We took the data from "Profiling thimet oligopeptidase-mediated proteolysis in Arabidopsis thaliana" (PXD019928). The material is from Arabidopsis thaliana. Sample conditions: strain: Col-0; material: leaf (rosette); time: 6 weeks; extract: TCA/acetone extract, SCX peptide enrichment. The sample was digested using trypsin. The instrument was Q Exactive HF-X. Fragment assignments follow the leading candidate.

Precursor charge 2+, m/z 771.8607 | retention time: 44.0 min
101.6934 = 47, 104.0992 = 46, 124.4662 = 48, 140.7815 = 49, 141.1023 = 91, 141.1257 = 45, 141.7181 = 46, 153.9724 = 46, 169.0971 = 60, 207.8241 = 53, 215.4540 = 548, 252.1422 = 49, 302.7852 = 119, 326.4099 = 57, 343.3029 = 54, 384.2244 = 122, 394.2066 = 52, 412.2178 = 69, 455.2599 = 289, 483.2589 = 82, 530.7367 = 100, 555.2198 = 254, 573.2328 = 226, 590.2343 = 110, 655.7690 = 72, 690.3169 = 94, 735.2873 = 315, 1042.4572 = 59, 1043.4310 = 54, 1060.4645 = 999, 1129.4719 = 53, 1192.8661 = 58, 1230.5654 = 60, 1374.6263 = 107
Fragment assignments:
- y6, 690.3169
- y10, 1060.4645
- y10(2+), 530.7367
- y12 +GL, 1230.5654
- y14 +SG, 1374.6263
- b2 +AP, 169.0971
- b6, 483.2589
- y10-18, 1042.4572
- y10-17, 1043.4310
- a2, 141.1023
- a6, 455.2599
- internal PSGGL, 412.2178
Candidate: APSGGLPGTDNSDQAR [85%]
Chemical formula: C61H99N21O26 | Backbone bonds with an ion: 4 of 15 | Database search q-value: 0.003 | Peptide ends: one end was not made by the enzyme